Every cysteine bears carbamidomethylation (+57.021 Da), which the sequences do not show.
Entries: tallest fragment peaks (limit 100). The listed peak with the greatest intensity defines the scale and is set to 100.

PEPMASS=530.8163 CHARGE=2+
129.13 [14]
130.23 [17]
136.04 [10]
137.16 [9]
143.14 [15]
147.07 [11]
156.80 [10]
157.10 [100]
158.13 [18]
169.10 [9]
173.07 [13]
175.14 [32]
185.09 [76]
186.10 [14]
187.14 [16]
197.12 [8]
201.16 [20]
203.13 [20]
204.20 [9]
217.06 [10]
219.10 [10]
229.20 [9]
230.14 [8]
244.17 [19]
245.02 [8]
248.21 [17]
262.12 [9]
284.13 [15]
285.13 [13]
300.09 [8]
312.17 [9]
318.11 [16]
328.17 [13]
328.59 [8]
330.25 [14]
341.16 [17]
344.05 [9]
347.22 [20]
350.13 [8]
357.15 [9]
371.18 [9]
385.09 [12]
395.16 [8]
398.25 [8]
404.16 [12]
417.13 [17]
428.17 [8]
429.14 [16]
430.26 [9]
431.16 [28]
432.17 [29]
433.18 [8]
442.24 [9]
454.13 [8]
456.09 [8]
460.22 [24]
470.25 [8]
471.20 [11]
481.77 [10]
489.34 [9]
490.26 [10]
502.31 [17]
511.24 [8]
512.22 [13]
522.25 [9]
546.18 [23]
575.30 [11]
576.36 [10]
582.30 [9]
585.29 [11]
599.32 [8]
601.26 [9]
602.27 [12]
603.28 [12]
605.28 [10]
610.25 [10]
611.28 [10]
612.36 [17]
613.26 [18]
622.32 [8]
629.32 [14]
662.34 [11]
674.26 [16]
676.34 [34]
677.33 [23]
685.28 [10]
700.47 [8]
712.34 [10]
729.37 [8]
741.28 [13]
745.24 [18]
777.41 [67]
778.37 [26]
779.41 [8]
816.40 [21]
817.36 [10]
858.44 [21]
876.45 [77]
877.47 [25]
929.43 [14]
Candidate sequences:
* AIVTTDLVTK (confidence 99%)
Formula: C47H85N11O16
Calculated monoisotopic mass: 1059.6176 Da
Share of listed intensity explained: 34%
Bonds covered: 8 of 9
Protein match: Arginine biosynthesis bifunctional protein ArgJ (argJ, Q11AB4)
Taxon: Trichodesmium erythraeum
Precursor neutral mass: 1059.618 Da
Annotated peaks: {"y1": 147.07, "y2": 248.21, "y3": 347.22, "y4": 460.22, "y5": 575.30, "y6": 676.34, "y7": 777.41, "y8": 876.45, "b2": 185.09, "b3": 284.13, "b6": 601.26, "y4-H2O": 442.24, "y8-H2O": 858.44, "a2": 157.10, "y7 iso1": 778.37, "y8 iso1": 877.47}

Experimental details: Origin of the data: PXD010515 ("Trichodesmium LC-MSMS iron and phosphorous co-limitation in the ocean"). Origin (species): Trichodesmium erythraeum IMS101. Experimental condition: strain: IMS101. enzyme=trypsin. Which instrument? Orbitrap Fusion. Low-resolution MS/MS; allow 0.5 m/z on fragment masses.